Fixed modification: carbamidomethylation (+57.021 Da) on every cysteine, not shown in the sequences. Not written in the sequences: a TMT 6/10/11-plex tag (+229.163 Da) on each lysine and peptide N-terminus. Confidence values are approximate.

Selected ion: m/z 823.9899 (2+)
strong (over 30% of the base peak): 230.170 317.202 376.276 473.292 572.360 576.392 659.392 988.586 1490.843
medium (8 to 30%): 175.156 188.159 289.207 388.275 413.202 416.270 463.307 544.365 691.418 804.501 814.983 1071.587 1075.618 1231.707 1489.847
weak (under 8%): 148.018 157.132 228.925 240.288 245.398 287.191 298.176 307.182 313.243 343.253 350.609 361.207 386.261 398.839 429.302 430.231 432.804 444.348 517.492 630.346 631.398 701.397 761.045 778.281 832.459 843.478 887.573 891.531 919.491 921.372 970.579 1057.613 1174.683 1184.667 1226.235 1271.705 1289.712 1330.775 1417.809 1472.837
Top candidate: SVGVSPSLDLSK
Conf.: confident
Competing matches: -
Mods: only the fixed ones
Error: -0.2 ppm
Bond coverage: 11 of 11
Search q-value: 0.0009
Protein: Filamin-A (Flna, Q8BTM8)
Precursor neutral mass: 1645.965 Da
Termini: one end was not made by the enzyme
Residues the ladder does not order: none
Ions assigned: [(376.276, "y1"), (463.307, "y2"), (576.392, "y3"), (691.418, "y4"), (804.501, "y5"), (891.531, "y6"), (988.586, "y7"), (1075.618, "y8"), (1174.683, "y9"), (1231.707, "y10"), (1330.775, "y11"), (317.202, "b1"), (416.270, "b2"), (473.292, "b3"), (572.360, "b4"), (659.392, "b5"), (843.478, "b7"), (1071.587, "b9"), (1184.667, "b10"), (1271.705, "b11"), (970.579, "y7-H2O"), (1057.613, "y8-H2O"), (289.207, "a1"), (388.275, "a2"), (544.365, "a4"), (631.398, "a5"), (814.983, "prec-H2O 2+"), (298.176, "PSL internal"), (413.202, "PSLD internal"), (230.170, "whole tag")]

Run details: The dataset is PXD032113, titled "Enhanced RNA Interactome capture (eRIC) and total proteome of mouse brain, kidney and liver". The sample was prepared from Mus musculus. Sample details: strain: C57BL/6J; genotype: wild type. Protein digestion was performed with trypsin. Mass spectrometer used: Orbitrap Fusion Lumos.